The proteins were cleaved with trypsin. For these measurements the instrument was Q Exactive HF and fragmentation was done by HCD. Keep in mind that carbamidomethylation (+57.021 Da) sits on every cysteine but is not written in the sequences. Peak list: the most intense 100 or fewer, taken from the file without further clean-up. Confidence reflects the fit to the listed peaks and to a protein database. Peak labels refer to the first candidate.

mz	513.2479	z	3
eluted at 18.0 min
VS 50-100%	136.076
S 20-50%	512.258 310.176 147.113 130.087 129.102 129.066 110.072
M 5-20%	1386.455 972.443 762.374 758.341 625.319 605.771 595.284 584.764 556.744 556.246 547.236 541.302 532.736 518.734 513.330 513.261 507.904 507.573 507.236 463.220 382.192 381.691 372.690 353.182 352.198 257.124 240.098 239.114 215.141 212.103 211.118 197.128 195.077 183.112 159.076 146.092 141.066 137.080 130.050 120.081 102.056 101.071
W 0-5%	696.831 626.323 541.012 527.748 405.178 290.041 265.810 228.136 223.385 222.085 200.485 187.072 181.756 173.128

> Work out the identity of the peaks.
147.113 y1, 310.176 y2, 625.319 y5, 762.374 y6, 381.691 y6^2, 463.220 y7^2, 527.748 y8^2, 584.764 y9^2, 257.124 b2, 129.102 y1-H2O, 130.087 y1-NH3, 372.690 y6-H2O^2, 518.734 y8-H2O^2, 696.831 y11-NH3^2, 239.114 b2-H2O, 240.098 b2-NH3, 352.198 b3-H2O, 353.182 b3-NH3, 595.284 b5-H2O, 758.341 b6-H2O, 556.246 b9-H2O^2, 556.744 b9-NH3^2, 605.771 b10-H2O^2, 101.071 a1, 507.236 prec-H2O^3, 507.573 prec-NH3^3, 228.136 internal LN, 102.056 immonium E, 110.072 immonium H, 136.076 immonium Y, 137.080 immonium Y+i, 382.192 y6^2+i, 507.904 prec-NH3^3+i, 626.323 y5+i

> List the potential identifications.
QQLNEYHSEVYK
Probability: 99%

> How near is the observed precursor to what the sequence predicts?
Computed m/z 513.2476, giving +0.6 ppm error.

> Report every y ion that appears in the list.
y1, y2, y5, y6, y7, y8 and y9.

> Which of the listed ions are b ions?
b2.

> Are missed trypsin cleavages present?
No missed sites.